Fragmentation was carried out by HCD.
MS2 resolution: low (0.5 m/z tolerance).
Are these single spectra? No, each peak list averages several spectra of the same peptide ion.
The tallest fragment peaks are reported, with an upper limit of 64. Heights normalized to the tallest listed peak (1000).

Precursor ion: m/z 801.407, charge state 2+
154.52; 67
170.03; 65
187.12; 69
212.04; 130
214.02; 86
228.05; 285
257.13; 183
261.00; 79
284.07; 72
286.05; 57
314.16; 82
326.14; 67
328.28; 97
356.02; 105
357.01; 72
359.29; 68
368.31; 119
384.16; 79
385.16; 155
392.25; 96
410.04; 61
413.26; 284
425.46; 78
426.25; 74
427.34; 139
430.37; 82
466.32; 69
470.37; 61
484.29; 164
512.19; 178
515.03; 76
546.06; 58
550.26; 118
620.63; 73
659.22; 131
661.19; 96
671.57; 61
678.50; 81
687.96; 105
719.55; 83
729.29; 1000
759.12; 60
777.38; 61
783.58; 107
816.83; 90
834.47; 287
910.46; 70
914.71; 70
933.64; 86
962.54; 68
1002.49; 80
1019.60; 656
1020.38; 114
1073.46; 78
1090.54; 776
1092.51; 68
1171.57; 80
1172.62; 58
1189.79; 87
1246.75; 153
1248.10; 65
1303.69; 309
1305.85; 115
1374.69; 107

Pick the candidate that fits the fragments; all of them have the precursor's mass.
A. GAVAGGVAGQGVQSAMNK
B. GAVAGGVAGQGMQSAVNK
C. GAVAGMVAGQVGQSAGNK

Candidate A.

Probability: 99%
Assignments: 228.05 [b3], 328.28 [a5], 385.16 [a6], 392.25 [y3], 413.26 [b6], 484.29 [a7], 512.19 [b7], 550.26 [y5], 678.50 [y6], 687.96 [y15++], 777.38 [y7], 834.47 [y8], 962.54 [y9], 1002.49 [y10-NH3], 1019.60 [y10], 1073.46 [y11-NH3], 1090.54 [y11], 1171.57 [y12-H2O], 1189.79 [y12], 1246.75 [y13], 1303.69 [y14], 1374.69 [y15]